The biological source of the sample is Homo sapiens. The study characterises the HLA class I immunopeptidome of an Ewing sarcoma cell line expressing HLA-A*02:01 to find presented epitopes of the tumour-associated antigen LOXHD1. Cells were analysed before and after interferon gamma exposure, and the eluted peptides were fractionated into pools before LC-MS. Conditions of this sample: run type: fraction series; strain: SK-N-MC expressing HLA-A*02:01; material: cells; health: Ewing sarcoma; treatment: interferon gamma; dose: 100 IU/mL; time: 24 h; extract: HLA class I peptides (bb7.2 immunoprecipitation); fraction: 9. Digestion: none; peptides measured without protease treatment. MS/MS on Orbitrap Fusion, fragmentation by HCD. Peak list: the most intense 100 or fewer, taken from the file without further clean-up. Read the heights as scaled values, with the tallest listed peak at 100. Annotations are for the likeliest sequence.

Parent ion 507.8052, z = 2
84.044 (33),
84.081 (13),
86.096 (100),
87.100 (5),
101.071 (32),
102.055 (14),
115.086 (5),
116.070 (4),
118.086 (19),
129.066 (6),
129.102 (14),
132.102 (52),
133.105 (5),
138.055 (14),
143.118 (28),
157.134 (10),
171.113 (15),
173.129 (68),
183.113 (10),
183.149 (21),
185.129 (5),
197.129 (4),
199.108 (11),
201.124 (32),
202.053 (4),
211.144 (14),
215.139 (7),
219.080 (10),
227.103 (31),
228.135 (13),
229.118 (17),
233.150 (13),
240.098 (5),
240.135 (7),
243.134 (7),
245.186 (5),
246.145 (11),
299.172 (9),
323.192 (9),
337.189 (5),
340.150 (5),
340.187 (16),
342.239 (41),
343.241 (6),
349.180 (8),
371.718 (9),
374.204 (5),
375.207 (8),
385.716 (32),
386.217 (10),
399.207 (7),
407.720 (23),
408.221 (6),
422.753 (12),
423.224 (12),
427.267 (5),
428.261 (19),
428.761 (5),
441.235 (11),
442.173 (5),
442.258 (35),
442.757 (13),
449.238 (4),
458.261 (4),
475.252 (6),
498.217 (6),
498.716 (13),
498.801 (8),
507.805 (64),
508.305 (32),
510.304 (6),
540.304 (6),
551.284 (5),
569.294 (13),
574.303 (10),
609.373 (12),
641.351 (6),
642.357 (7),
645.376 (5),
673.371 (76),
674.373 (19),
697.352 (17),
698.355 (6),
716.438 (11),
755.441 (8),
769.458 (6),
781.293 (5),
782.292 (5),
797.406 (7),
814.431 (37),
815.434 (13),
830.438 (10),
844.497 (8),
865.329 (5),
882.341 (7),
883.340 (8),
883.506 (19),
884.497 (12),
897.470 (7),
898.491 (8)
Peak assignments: y1+ = 132.102, y2+ = 245.186, y3+ = 342.239, y6+ = 716.438, y7+ = 844.497, y7++ = 422.753, b2+ = 171.113, b3+ = 299.172, b4+ = 427.267, b5+ = 574.303, b6+ = 673.371, b6++ = 337.189, b7++ = 385.716, b8+ = 883.506, b8++ = 442.258, b5-CH4SO+ = 510.304, b6-CH4SO+ = 609.373, a2+ = 143.118, a6+ = 645.376, p-H2O++ = 498.801, p++ = 507.805, internal KM[Oxidation]V = 375.207, immonium Q-NH3 = 84.044, immonium K-NH3 = 84.081, immonium L/I = 86.096, immonium Q = 101.071, immonium L/I isotope = 87.100, y1+ isotope = 133.105, y3+ isotope = 343.241, b7++ isotope = 386.217, b8++ isotope = 442.757, p++ isotope = 508.305, b6+ isotope = 674.373
Potential peptides: {"GLQKM[Oxidation]VPLL": 0.99}
Molecular formula: C46H83N11O12S
Error: +1.5 ppm
Cleavages seen: 7 of 8
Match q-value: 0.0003
Protein: Junction plakoglobin (JUP, P14923)
Residues: 269-277
Protein's organism: Homo sapiens
Precursor neutral mass: 1013.596 Da